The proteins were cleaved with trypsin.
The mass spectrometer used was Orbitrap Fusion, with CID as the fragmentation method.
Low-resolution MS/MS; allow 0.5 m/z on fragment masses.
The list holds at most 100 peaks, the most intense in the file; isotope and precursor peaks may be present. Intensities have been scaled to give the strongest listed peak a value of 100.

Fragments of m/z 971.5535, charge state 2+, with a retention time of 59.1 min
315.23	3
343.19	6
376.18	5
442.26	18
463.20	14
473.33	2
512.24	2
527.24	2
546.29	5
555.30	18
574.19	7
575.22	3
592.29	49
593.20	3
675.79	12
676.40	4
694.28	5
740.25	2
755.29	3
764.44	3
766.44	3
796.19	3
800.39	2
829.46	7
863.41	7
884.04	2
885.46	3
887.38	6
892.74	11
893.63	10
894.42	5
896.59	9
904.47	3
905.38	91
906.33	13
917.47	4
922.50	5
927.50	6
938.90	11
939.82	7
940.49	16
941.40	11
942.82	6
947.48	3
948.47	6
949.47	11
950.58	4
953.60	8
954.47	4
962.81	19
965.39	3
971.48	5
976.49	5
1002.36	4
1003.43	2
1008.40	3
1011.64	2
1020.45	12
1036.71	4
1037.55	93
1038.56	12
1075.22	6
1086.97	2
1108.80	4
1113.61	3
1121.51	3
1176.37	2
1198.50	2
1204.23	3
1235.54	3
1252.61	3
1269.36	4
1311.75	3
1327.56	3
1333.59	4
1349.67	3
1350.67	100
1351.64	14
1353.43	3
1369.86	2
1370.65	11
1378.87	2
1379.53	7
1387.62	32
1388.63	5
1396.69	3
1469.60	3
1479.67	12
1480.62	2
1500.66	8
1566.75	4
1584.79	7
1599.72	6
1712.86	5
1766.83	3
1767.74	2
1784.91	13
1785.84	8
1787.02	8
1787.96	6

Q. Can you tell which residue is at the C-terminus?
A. K (lysine).

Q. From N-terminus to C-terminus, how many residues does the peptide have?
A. Residues: 13.

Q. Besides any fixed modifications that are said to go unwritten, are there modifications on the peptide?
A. Yes, modified as follows: a TMT 6/10/11-plex tag on the N-terminus and a TMT 6/10/11-plex tag on K13.

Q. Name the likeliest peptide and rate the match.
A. [+229.1629]-LVIPNRDPTDESK[+229.1629], 99%

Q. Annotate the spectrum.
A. 376.18 y(1) | 463.20 y(2) | 592.29 y(3) | 905.38 y(6) | 1020.45 y(7) | 1387.62 y(10) | 694.28 y(10)++ | 1500.66 y(11) | 1599.72 y(12) | 800.39 y(12)++ | 343.19 b(1) | 442.26 b(2) | 555.30 b(3) | 766.44 b(5) | 922.50 b(6) | 1037.55 b(7) | 1350.67 b(10) | 675.79 b(10)++ | 1479.67 b(11) | 1566.75 b(12) | 574.19 y(3)-H2O | 887.38 y(6)-H2O | 1002.36 y(7)-H2O | 1370.65 y(10)-NH3 | 904.47 b(6)-H2O | 1333.59 b(10)-NH3 | 315.23 a(1) | 962.81 precursor-H2O++ | 593.20 y(3) M+1 | 906.33 y(6) M+1 | 1038.56 b(7) M+1 | 1351.64 b(10) M+1 | 1388.63 y(10) M+1 | 1480.62 b(11) M+1